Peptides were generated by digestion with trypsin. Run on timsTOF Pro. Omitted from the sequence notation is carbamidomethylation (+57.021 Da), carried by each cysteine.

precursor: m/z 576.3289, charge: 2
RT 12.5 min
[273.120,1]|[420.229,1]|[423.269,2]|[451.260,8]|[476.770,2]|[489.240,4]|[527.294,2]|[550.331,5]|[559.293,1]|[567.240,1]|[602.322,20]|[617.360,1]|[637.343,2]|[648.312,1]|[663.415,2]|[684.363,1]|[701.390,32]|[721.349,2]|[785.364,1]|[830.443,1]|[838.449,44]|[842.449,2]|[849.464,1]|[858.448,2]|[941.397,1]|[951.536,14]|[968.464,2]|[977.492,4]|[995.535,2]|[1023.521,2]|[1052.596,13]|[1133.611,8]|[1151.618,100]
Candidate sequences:
  VTIHVLQGER 99%
Mods: none
Molecular formula: C50H86N16O15
Calculated mass: 1150.6459 Da
Explained intensity: 46%
Measured neutral mass: 1150.643 Da
Fragment assignments:
mz,ion
423.269,a4
451.260,b4
489.240,y4
550.331,b5
602.322,y5
663.415,b6
684.363,y6-NH3
701.390,y6
838.449,y7
951.536,y8